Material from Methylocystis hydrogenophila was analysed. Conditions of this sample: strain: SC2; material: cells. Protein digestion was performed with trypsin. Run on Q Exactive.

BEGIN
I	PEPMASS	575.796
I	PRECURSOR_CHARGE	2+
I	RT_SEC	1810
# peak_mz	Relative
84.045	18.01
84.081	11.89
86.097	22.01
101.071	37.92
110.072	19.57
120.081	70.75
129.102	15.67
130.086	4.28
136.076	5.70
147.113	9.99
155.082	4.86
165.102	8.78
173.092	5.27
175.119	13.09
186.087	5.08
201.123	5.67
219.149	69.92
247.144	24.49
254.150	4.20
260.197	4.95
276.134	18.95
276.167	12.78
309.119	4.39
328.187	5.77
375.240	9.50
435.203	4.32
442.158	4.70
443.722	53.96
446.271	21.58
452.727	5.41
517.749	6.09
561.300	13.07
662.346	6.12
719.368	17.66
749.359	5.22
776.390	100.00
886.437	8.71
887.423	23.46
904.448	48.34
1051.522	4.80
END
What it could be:
1. VFQGGTDAVTR - 99%
Matched intensity: 80%
Observed mass: 1149.577 Da
Order not shown by the fragments: A8-V9
Fragment matches:
y1+	175.119
y2+	276.167
y4+	446.271
y5+	561.300
y6+	662.346
y7+	719.368
y8+	776.390
y9+	904.448
y9++	452.727
y10+	1051.522
b2+	247.144
y9-H2O+	886.437
y9-NH3+	887.423
y9-H2O++	443.722
y10-NH3++	517.749
a2+	219.149
int. QG	186.087
int. VT	201.123
int. FQ	276.134
Q-NH3 immonium	84.045
Q immonium	101.071
F immonium	120.081